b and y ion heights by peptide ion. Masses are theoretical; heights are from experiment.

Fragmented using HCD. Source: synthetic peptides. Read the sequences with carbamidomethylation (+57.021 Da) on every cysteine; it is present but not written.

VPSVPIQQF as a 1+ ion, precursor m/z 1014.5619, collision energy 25
284.16,"3" b3+
294.14,"1" y2+
383.23,"5" b4+
422.20,"7" y3+
480.28,"2" b5+
593.37,"9" b6+
632.34,"100" y5+
721.42,"12" b7+
731.41,"6" y6+
818.44,"1" y7+
849.48,"9" b8+
915.49,"6" y8+

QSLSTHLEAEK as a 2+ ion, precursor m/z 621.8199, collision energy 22
147.11,"63" y1+
216.10,"60" b2+
329.18,"43" b3+
347.19,"54" y3+
414.22,"11" y7++
416.21,"14" b4+
476.24,"40" y4+
514.27,"48" y9++
548.77,"12" b10++
557.79,"55" y10++
589.32,"51" y5+
726.38,"50" y6+
827.43,"46" y7+
896.45,"21" b8+
914.46,"99" y8+
1027.54,"100" y9+
1096.53,"43" b10+
1114.57,"39" y10+

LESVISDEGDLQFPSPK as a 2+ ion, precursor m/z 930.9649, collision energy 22
243.13,"21" b2+
244.17,"16" y2+
330.17,"20" b3+
331.20,"5" y3+
428.25,"69" y4+
429.23,"51" b4+
542.32,"31" b5+
575.32,"52" y5+
629.35,"8" b6+
703.38,"16" y6+
716.85,"8" y13++
744.38,"9" b7+
766.39,"5" y14++
809.90,"12" y15++
816.46,"12" y7+
873.42,"9" b8+
874.42,"5" y16++
930.44,"3" b9+
988.51,"32" y9+
1045.47,"7" b10+
1117.55,"17" y10+
1158.55,"5" b11+
1232.58,"26" y11+
1286.61,"13" b12+
1319.61,"100" y12+
1432.70,"43" y13+
1433.68,"47" b13+
1531.76,"4" y14+
1617.76,"3" b15+
1618.80,"9" y15+

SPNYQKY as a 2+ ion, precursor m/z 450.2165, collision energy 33
182.08,"59" y1+
185.09,"54" b2+
299.14,"21" b3+
301.15,"1" y4++
310.18,"80" y2+
358.17,"2" y5++
406.70,"100" y6++
438.23,"24" y3+
462.20,"19" b4+
590.26,"9" b5+
601.30,"30" y4+
715.34,"62" y5+
718.35,"2" b6+
812.39,"10" y6+

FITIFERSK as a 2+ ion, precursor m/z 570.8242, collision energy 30
147.11,"5" y1+
234.14,"2" y2+
261.16,"25" b2+
333.68,"3" y5++
362.21,"13" b3+
390.25,"5" y3+
440.75,"27" y7++
497.29,"10" y8++
519.29,"8" y4+
666.36,"43" y5+
779.44,"21" y6+
880.49,"100" y7+
907.50,"3" b7+
993.57,"1" y8+

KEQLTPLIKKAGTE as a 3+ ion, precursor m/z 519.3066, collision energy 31
148.06,"75" y1+
249.11,"8" y2+
258.14,"8" b2+
300.67,"25" b5++
373.72,"25" y7++
386.20,"8" b3+
478.79,"100" y9++
499.29,"25" b4+
505.26,"50" y5+
529.32,"25" y10++
585.86,"17" y11++
600.34,"75" b5+
633.36,"100" y6+
649.89,"50" y12++
697.39,"8" b6+
704.93,"17" b13++
714.41,"100" y13++
746.44,"67" y7+
810.47,"50" b7+
859.52,"17" y8+
956.58,"58" y9+

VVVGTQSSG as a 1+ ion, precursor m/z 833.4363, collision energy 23
199.14,"8" b2+
298.21,"7" b3+
378.16,"23" y4+
456.28,"16" b5+
479.21,"11" y5+
536.23,"35" y6+
584.34,"52" b6+
635.30,"100" y7+
671.37,"36" b7+
758.40,"23" b8+

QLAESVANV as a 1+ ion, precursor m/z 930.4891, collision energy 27
232.13,"13" y2+
242.15,"35" b2+
303.17,"17" y3+
313.19,"34" b3+
402.23,"9" y4+
442.23,"83" b4+
489.27,"24" y5+
529.26,"55" b5+
618.31,"24" y6+
628.33,"100" b6+
689.35,"27" y7+
699.37,"85" b7+
802.43,"2" y8+
813.41,"40" b8+

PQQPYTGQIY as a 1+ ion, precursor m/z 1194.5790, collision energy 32
182.08,"3" y1+
226.12,"52" b2+
295.17,"5" y2+
354.18,"100" b3+
423.22,"4" y3+
451.23,"8" b4+
581.29,"6" y5+
614.29,"17" b5+
715.34,"10" b6+
772.36,"11" b7+
841.41,"70" y7+
900.42,"25" b8+
969.47,"6" y8+
1013.51,"13" b9+